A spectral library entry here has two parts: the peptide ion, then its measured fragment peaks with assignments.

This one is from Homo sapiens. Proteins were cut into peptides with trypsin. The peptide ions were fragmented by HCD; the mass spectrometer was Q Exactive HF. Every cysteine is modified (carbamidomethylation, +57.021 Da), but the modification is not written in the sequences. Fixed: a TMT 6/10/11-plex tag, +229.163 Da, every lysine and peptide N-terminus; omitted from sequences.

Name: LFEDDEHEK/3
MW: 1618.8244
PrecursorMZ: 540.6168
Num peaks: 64
110.072 100 imm(H)
120.081 9 imm(F)
156.077 2
166.061 2
167.081 2
173.150 4
175.119 2
176.082 4
176.160 2
185.056 2
185.127 2
186.153 3
188.159 2
197.128 2
202.071 3
204.077 2
212.103 4
221.103 14
226.082 2
227.066 2 internal-ED-H2O
229.167 2
230.066 4
230.170 60 tag ion
230.176 9
239.114 5 internal-EH-CO
245.077 2 internal-ED
249.098 16 internal-EH-H2O
249.123 2 internal-FE-CO
250.082 3
267.109 12 internal-EH
277.118 3 internal-FE
303.681 4
315.259 12 a1
321.692 19 y3^2
331.254 2
333.189 2
343.254 25 b1
376.275 53 y1
377.208 5 y4-H2O^2
384.297 6
462.327 3 a2
483.363 2
487.307 12 y2-H2O
490.322 16 b2
504.315 2
505.318 66 y2
515.302 2
591.370 4 a3
619.365 12 b3
637.359 2
642.377 10 y3
653.382 4
654.384 5
662.407 2
734.392 21 b4
751.438 3
753.408 2 y4-H2O
771.419 2 y4
777.433 6
831.407 2 b5-H2O
848.414 2
849.418 56 b5
950.466 9 a6
978.461 14 b6
Estimated probability: 99%

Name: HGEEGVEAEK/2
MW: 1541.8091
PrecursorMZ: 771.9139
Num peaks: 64
110.072 8 imm(H)
112.087 5
120.081 3
120.095 2
134.047 3
158.092 3
159.133 3
173.150 10
175.119 11
175.156 6
176.160 9
185.127 7
186.153 5
188.160 9
201.098 3
209.258 5
209.264 5
212.103 4
229.093 4
229.167 4
230.170 100 tag ion
230.176 6
248.181 3
248.187 3
313.243 3
339.234 13 a1
367.229 18 b1
376.276 24 y1
378.199 9
424.250 5 b2
473.328 4
505.318 11 y2
525.298 5 a3
553.293 15 b3
576.356 17 y3
654.340 5 a4
656.409 5
682.336 10 b4
687.388 3 y4-H2O
705.398 11 y4
707.378 5
728.371 4
728.413 10
729.375 4
739.357 12 b5
754.349 3
762.906 4 parent-H2O^2
804.467 3 y5
810.430 8 a6
838.424 10 b6
861.487 11 y6
967.469 12 b7
972.517 3 y7-H2O
990.531 6 y7
1038.505 5 b8
1167.547 6 b9
1176.595 18 y9
1185.557 3
1313.650 7
1367.674 4
1370.678 3
1384.692 9
1385.690 15
1388.700 8
Estimated probability: 99%

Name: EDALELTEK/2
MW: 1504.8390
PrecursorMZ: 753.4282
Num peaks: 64
110.072 13
115.087 5
116.071 4
120.081 4
136.076 24
158.092 10
173.150 11
175.119 20
185.127 7
186.153 12
188.160 9
198.087 5
215.139 5
230.170 100 tag ion
230.176 12
241.093 5
243.134 5
245.124 7
262.151 35
273.212 8
331.217 12 a1
345.197 27
359.212 16 b1
376.275 33 y1
416.272 5
444.265 5
474.240 58 b2
487.308 5 y2-H2O
504.277 8
505.318 12 y2
517.281 6 a3
545.277 27 b3
545.326 12
559.293 33
586.376 8
606.366 16 y3
630.366 8 a4
658.361 27 b4
660.340 8
688.335 25
719.450 16 y4
731.378 5
759.370 21
759.408 8 a5
786.411 10
787.403 47 b5
848.493 9 y5
887.457 4
894.441 7
900.487 13 b6
922.435 11
931.519 5
932.521 10
935.529 5
961.576 6 y6
983.523 6 b7-H2O
1001.538 5 b7
1032.614 10 y7
1147.642 5 y8
1168.503 6
1276.680 5
1347.723 4
1348.726 5
1351.728 19
Estimated probability: 99%

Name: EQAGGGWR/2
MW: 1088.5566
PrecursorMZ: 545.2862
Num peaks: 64
110.072 19
112.087 17 imm(R-NH3)
115.087 11
116.071 10
120.081 11
132.081 7
136.076 11
157.108 6 y1-H2O
158.092 19 y1-NH3
159.092 50 imm(W)
167.104 7
173.150 6
175.119 54 y1
176.160 6
183.088 6
185.127 28
186.153 7
188.160 11
200.114 6
208.906 7
208.913 7
230.170 100 tag ion
230.176 13
247.196 6
273.219 7
326.145 6
331.217 12 a1
343.172 7
344.171 6 y2-NH3
347.204 7
358.228 7
359.212 19 b1
369.152 11
376.275 26
380.260 7
386.179 10
394.258 12
442.784 6
487.271 17 b2
487.306 7
488.255 14
501.294 6
504.333 12
513.298 8
515.297 6
523.812 10
529.289 13
532.263 7 y5
536.802 12
558.309 10 b3
603.301 8 y6
615.330 11 b4
672.351 13 b5
701.377 9 a6
704.450 11
714.332 6 y7-NH3
729.372 30 b6
731.357 13 y7
860.400 6
887.457 8
892.494 7
918.476 10
931.437 22
932.438 31
Estimated probability: 99%

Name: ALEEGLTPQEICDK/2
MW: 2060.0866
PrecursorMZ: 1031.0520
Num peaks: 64
110.072 2
115.087 3
121.029 5
138.055 6
149.060 4
155.126 2
173.150 6
175.119 2
176.160 3
186.153 9
188.160 5
204.087 2
215.139 2 internal-LT
226.119 9 internal-PQ
229.167 5
230.170 100 tag ion
230.176 7
248.181 3
273.212 23 a1
301.207 44 b1
304.366 3
313.243 2
316.114 3 internal-EEG
331.255 2
355.161 17 internal-PQE
371.192 2 internal-QEI
376.276 69 y1
383.193 2
386.296 9 a2
414.291 26 b2
456.209 2 internal-TPQE
468.246 4 internal-PQEI
491.303 10 y2
497.215 3
515.339 11 a3
543.334 36 b3
644.381 11 a4
651.333 25 y3
672.376 29 b4
728.397 2
729.398 52 b5
743.302 3 internal-PQEICD
764.417 13 y4
814.487 28 a6
842.482 34 b6
875.451 4 y5-H2O
893.460 8 y5
899.499 7
899.544 3
915.536 8 a7
925.520 9 b7-H2O
943.529 20 b7
964.453 5
1004.494 2 y6-NH3
1021.520 3 y6
1022.047 2 parent-H2O^2
1118.571 39 y7
1168.641 3 b9
1175.593 3
1219.618 9 y8
1269.688 2 a10
1297.686 4 b10
1389.728 4 y10
1906.981 4
Estimated probability: 99%